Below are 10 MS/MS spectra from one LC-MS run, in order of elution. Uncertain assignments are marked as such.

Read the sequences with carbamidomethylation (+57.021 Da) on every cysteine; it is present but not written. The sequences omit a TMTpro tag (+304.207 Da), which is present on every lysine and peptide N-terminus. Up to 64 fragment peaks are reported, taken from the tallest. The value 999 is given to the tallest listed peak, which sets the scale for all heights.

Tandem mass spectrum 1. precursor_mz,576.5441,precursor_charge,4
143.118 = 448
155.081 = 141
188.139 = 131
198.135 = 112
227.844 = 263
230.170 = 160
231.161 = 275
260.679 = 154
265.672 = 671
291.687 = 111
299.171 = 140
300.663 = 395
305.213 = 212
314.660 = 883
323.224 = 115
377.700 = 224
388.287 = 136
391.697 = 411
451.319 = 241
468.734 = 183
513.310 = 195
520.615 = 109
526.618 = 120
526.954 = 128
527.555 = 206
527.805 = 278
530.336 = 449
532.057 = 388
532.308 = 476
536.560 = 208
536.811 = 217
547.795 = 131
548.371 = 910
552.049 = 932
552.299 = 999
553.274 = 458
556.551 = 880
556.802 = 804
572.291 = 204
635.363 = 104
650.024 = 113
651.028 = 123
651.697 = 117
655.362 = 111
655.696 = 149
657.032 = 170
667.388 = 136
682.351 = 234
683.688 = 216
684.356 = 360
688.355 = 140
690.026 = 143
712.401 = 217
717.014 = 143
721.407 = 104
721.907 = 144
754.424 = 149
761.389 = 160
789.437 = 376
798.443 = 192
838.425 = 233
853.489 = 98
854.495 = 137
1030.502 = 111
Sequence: RS(ph)PGPGPSQSPRS(ph)PK
Estimated confidence: 60%
Not ruled out: RS(ph)PGPGPSQS(ph)PRSPK 15%; RS(ph)PGPGPS(ph)QSPRSPK 10%
The doubt is over which residue is modified.
Organism: Homo sapiens
Fragment matches, taking the likeliest candidate: {"552.299": "precursor-H3PO4⁴⁺ iso1", "552.049": "precursor-H3PO4⁴⁺", "548.371": "y2", "314.660": "b2²⁺", "265.672": "b2-H3PO4²⁺", "530.336": "b2-H3PO4", "391.697": "b4²⁺", "789.437": "y13-H3PO4²⁺", "684.356": "y9²⁺", "231.161": "b1²⁺", "451.319": "y1", "838.425": "y13²⁺", "712.401": "y11-H3PO4²⁺", "305.213": "whole tag", "572.291": "precursor-NH3⁴⁺", "468.734": "b6²⁺", "761.389": "y11²⁺", "635.363": "y9-H3PO4²⁺"}

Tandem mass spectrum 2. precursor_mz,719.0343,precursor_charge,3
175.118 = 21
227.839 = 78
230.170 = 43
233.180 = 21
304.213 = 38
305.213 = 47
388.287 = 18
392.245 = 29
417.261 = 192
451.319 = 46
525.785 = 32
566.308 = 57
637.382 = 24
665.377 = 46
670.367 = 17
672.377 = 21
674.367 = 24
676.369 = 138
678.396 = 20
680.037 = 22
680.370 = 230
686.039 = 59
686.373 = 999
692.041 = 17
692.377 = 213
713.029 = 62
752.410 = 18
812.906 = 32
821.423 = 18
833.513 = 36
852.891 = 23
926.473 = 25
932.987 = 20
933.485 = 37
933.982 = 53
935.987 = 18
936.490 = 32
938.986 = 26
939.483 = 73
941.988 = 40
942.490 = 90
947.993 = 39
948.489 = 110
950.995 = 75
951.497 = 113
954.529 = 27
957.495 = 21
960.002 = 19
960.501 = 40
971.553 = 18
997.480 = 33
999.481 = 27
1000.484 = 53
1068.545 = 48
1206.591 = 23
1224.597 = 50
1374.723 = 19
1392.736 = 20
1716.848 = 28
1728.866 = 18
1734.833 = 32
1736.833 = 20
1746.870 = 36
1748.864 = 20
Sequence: SSSVSSSAASS(ph)PERK
Estimated confidence: 90%
Not ruled out: SSSVSSSAAS(ph)SPERK 10%
The doubt is over which residue is modified.
Organism: Homo sapiens; Stretches of unproven order: S10-S11, P12-E13
Fragment matches, taking the likeliest candidate: {"686.373": "precursor-H3PO4³⁺", "417.261": "y4²⁺", "713.029": "precursor-H2O³⁺", "566.308": "b3", "1224.597": "b11-H3PO4", "1068.545": "b9", "305.213": "whole tag", "451.319": "y1", "665.377": "b4", "304.213": "y2²⁺", "833.513": "y4", "392.245": "b1", "926.473": "b7", "637.382": "a4", "852.891": "b14²⁺", "1392.736": "y11-H3PO4", "752.410": "b5", "821.423": "b6-H2O"}

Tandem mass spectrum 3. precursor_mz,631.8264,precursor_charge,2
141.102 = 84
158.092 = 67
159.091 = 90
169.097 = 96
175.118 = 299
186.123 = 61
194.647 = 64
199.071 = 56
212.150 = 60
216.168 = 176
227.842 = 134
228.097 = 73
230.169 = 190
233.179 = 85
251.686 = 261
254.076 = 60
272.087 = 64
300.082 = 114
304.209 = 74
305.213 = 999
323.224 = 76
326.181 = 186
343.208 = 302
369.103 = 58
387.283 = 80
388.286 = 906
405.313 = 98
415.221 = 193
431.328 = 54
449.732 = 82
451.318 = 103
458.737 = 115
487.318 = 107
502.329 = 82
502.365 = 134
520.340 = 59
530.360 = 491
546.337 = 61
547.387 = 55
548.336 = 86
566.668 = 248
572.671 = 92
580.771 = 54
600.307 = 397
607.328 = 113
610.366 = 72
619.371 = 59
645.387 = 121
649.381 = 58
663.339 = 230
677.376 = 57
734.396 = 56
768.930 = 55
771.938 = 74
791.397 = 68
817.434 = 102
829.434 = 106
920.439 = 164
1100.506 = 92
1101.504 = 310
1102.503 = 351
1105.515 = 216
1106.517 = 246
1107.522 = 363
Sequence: GWDQEPAR
Estimated confidence: 99%
Organism: Homo sapiens; Stretches of unproven order: G1-D3, P6-A7
Fragment matches: {"305.213": "whole tag", "600.307": "y5", "343.208": "y3", "175.118": "y1", "663.339": "b3", "326.181": "y3-NH3", "920.439": "b5", "159.091": "imm. W", "791.397": "b4", "158.092": "y1-NH3"}

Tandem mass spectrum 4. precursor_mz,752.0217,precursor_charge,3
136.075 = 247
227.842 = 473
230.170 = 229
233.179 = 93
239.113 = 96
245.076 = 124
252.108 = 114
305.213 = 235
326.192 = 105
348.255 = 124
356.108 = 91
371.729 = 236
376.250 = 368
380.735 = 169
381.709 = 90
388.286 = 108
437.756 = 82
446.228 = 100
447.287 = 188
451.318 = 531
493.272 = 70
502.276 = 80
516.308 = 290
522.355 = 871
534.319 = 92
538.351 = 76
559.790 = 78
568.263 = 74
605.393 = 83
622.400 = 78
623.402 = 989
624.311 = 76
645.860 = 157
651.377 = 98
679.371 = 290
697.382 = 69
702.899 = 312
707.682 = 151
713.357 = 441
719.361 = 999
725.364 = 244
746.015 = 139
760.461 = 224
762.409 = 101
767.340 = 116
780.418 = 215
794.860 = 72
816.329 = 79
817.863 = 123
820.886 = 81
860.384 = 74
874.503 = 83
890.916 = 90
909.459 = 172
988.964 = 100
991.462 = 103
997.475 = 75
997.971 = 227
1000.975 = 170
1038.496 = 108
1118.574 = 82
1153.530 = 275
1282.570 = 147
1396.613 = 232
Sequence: AASYT(ph)EEDENHTAK
Estimated confidence: 65%
Not ruled out: AAS(ph)YTEEDENHTAK 35%
The doubt is over which residue is modified.
Organism: Homo sapiens
Fragment matches, taking the likeliest candidate: {"719.361": "precursor-H3PO4³⁺", "623.402": "y3", "522.355": "y2", "451.318": "y1", "376.250": "b1", "516.308": "b3-H2O", "679.371": "b4-H2O", "1153.530": "b8-H3PO4", "136.075": "imm. Y", "371.729": "y4-H2O²⁺", "305.213": "whole tag", "1396.613": "b10-H3PO4", "760.461": "y4", "780.418": "b5-H3PO4", "447.287": "b2", "909.459": "b6-H3PO4", "380.735": "y4²⁺", "1282.570": "b9-H3PO4", "746.015": "precursor-H2O³⁺", "348.255": "a1", "245.076": "int. ED", "817.863": "b12-H3PO4²⁺", "767.340": "b11-H3PO4²⁺", "252.108": "int. NH", "1038.496": "b7-H3PO4", "239.113": "int. HT", "534.319": "b3", "890.916": "y13-H3PO4²⁺", "874.503": "y5", "605.393": "y3-H2O", "1118.574": "y7", "437.756": "y5²⁺", "502.276": "y6²⁺", "816.329": "b11²⁺", "559.790": "y7²⁺", "624.311": "y8²⁺", "860.384": "b5-H2O", "493.272": "y6-H2O²⁺", "697.382": "b4"}

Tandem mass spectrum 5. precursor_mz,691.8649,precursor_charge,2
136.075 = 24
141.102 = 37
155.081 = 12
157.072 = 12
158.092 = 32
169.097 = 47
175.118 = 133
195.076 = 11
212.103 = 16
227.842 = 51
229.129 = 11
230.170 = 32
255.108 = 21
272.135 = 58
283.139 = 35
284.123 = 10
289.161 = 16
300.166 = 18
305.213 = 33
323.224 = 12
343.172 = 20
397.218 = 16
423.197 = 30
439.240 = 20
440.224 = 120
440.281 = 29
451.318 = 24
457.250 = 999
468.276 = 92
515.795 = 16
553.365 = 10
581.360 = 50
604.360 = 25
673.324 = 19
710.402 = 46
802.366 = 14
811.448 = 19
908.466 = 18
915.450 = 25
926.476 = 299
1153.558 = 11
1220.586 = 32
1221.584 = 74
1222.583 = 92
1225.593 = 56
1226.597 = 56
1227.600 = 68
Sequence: YIETDPANR
Estimated confidence: 99%
Stretches of unproven order: P6-A7
Fragment matches: {"457.250": "y4", "926.476": "b5", "175.118": "y1", "440.224": "y4-NH3", "468.276": "b1", "272.135": "y2-NH3", "581.360": "b2", "169.097": "int. PA", "710.402": "b3", "141.102": "int. PA-CO", "283.139": "int. PAN", "305.213": "whole tag", "158.092": "y1-NH3", "440.281": "a1", "915.450": "y8", "136.075": "imm. Y", "343.172": "y3-NH3", "439.240": "y4-H2O", "673.324": "y6", "811.448": "b4", "908.466": "b5-H2O", "289.161": "y2", "802.366": "y7", "229.129": "y4²⁺", "284.123": "int. DPA", "553.365": "a2"}

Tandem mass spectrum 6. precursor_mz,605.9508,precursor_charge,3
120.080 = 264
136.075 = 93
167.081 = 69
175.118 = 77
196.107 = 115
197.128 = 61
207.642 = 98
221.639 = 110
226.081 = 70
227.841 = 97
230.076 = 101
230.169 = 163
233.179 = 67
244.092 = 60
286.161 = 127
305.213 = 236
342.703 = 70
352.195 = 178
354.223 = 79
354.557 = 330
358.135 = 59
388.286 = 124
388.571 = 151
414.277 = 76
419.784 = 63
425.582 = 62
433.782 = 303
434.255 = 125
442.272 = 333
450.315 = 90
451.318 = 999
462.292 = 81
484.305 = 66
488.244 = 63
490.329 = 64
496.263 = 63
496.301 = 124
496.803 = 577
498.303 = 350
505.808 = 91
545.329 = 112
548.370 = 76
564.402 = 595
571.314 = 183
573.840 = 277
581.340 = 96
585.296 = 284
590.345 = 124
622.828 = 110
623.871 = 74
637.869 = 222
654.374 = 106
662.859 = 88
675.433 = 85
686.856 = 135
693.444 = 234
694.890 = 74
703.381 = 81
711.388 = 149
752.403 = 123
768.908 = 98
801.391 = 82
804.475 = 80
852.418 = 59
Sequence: HFNYPST(ph)PPSER
Estimated confidence: 55%
Not ruled out: HFNYPS(ph)TPPSER 25%; HFNY(ph)PSTPPSER 20%
The doubt is over which residue is modified.
Organism: Homo sapiens
Fragment matches, taking the likeliest candidate: {"442.272": "b1", "585.296": "y5", "120.080": "imm. F", "305.213": "whole tag", "352.195": "b3²⁺", "221.639": "b1²⁺", "136.075": "imm. Y", "703.381": "b3", "175.118": "y1", "414.277": "a1", "488.244": "y4", "852.418": "y8-H3PO4"}

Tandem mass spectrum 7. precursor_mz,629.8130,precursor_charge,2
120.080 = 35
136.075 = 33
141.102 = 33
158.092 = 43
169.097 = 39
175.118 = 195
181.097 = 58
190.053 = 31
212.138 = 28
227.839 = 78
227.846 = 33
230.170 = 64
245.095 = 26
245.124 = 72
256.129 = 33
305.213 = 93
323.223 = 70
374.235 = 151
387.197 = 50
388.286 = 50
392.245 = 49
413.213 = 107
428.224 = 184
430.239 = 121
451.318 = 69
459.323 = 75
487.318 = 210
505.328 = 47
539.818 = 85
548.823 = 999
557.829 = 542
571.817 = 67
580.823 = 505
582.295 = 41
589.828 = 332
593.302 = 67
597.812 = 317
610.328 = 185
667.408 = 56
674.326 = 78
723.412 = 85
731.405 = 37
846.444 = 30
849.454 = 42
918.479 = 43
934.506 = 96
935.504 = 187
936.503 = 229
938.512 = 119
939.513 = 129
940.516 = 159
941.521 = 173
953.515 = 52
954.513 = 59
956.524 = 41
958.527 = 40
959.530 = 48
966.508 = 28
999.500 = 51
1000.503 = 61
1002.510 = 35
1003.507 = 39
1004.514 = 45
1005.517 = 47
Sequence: S(ph)IPM(ox)PASR
Estimated confidence: 90%
Organism: Homo sapiens; Stretches of unproven order: S1-I2, P3-M4, P5-S7
Fragment matches: {"580.823": "precursor-H3PO4²⁺", "597.812": "precursor-CH4SO²⁺", "487.318": "b2-H3PO4", "175.118": "y1", "610.328": "y6-CH4SO", "430.239": "y4", "413.213": "y4-NH3", "305.213": "whole tag", "723.412": "y7-CH4SO", "674.326": "y6", "245.124": "y2-NH3", "158.092": "y1-NH3", "731.405": "b4-H3PO4"}

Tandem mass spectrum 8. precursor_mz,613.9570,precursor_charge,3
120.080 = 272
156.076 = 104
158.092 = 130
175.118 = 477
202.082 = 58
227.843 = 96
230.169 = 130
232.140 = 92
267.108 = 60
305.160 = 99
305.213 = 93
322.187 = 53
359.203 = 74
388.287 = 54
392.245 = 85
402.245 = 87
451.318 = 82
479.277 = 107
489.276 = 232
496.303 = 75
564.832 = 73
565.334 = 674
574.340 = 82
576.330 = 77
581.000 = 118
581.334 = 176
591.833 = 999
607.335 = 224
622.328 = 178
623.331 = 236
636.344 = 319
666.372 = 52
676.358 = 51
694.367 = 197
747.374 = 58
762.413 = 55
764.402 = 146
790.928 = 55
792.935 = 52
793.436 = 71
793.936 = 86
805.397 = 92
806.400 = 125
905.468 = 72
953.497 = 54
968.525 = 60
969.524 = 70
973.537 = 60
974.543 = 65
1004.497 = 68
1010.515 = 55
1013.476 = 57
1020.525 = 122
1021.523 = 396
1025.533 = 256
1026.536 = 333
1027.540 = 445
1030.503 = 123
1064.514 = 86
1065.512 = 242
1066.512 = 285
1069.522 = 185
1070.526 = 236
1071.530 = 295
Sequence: SSQSSS(ph)QQFSGIGR
Estimated confidence: 50%
Not ruled out: SSQSS(ph)SQQFSGIGR 40%; SSQS(ph)SSQQFSGIGR 5%
The doubt is over which residue is modified.
Organism: Homo sapiens
Fragment matches, taking the likeliest candidate: {"175.118": "y1", "636.344": "y6", "120.080": "imm. F", "489.276": "y5", "607.335": "b3", "694.367": "b4", "764.402": "y7", "158.092": "y1-NH3", "479.277": "b2", "305.213": "whole tag", "232.140": "y2", "402.245": "y4", "392.245": "b1", "747.374": "y7-NH3", "666.372": "a4", "676.358": "b4-H2O"}

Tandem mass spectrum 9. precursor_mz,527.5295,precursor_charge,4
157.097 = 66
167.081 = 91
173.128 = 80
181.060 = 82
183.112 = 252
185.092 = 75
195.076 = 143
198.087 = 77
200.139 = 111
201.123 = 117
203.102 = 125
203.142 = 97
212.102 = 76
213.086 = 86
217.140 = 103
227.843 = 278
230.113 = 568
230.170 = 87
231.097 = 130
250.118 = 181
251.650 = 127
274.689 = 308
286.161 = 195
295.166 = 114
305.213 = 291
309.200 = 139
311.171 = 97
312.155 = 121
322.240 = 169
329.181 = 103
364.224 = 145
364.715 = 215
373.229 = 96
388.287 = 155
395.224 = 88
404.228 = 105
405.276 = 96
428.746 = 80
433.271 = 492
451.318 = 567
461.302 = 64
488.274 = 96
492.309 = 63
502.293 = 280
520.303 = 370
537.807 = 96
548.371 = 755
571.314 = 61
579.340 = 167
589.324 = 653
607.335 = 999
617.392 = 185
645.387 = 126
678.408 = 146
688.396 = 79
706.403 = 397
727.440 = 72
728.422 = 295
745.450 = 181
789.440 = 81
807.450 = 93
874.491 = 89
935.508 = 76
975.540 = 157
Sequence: QSSVTQVTEQS(ph)PK
Estimated confidence: 99%
Organism: Homo sapiens; Stretches of unproven order: V7-S11
Fragment matches: {"607.335": "b3", "548.371": "y2", "589.324": "b3-H2O", "230.113": "int. TQ", "451.318": "y1", "433.271": "b1", "706.403": "b4", "520.303": "b2", "274.689": "y2²⁺", "305.213": "whole tag", "502.293": "b2-H2O", "183.112": "int. VT-H2O", "617.392": "y3-H3PO4", "745.450": "y4-H3PO4", "579.340": "a3", "975.540": "y6-H3PO4", "678.408": "a4", "309.200": "y3-H3PO4²⁺", "231.097": "int. TE", "203.102": "int. TE-CO", "201.123": "int. VT", "329.181": "int. VTQ", "311.171": "int. VTQ-H2O", "405.276": "a1", "373.229": "y4-H3PO4²⁺", "537.807": "y7-H3PO4²⁺", "488.274": "y6-H3PO4²⁺", "807.450": "b5", "874.491": "y5-H3PO4", "213.086": "int. TE-H2O", "789.440": "b5-H2O", "173.128": "int. VT-CO", "688.396": "b4-H2O", "212.102": "int. TQ-H2O", "935.508": "b6", "492.309": "a2"}

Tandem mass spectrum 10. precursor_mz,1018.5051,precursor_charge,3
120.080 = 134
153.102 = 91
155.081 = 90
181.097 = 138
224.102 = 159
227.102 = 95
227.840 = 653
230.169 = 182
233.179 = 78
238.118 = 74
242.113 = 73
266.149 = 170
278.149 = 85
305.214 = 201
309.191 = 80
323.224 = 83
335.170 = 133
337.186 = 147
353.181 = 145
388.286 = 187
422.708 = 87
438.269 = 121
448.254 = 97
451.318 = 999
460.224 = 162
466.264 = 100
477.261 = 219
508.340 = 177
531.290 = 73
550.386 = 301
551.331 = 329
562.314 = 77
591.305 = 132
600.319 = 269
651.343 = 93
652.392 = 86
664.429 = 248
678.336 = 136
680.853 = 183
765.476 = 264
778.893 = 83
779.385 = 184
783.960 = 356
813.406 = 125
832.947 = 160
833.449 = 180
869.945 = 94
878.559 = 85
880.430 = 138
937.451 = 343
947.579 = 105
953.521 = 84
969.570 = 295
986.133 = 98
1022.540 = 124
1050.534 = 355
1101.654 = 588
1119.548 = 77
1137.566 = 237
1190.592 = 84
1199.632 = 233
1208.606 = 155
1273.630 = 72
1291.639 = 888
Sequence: GDGGSTTGLSAT(ph)PPASLPGS(ph)LTNVK
Estimated confidence: 98%
Organism: Homo sapiens; Stretches of unproven order: G1-D2, P13-L17, P18-S20
Fragment matches: {"451.318": "y1", "1291.639": "b12-H3PO4", "1101.654": "y8-H3PO4", "783.960": "y13-H3PO4²⁺", "1050.534": "b9", "937.451": "b8", "551.331": "y8-H3PO4²⁺", "550.386": "y2", "600.319": "y8²⁺", "765.476": "y4", "664.429": "y3", "1137.566": "b10", "1199.632": "y8", "477.261": "b2", "305.214": "whole tag", "779.385": "b6", "833.449": "y13²⁺ iso1", "266.149": "int. PPA", "832.947": "y13²⁺", "1208.606": "b11", "353.181": "int. PPAS", "880.430": "b7", "678.336": "b5", "591.305": "b4", "1022.540": "a9", "947.579": "y6-H3PO4", "466.264": "int. PPASL", "155.081": "int. PG", "878.559": "y5", "1190.592": "b11-H2O", "1119.548": "b10-H2O"}

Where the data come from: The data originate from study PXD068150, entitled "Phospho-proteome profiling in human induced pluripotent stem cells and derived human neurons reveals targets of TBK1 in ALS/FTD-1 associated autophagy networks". The origin of the sample is Homo sapiens. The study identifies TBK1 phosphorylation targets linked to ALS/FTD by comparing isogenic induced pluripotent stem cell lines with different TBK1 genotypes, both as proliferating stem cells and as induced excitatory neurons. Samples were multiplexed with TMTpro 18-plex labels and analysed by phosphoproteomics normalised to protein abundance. Recorded for this sample: method: TMTpro 18-plex, Orbitrap HCD MS2. The digest was prepared with trypsin. The fragmentation method was HCD.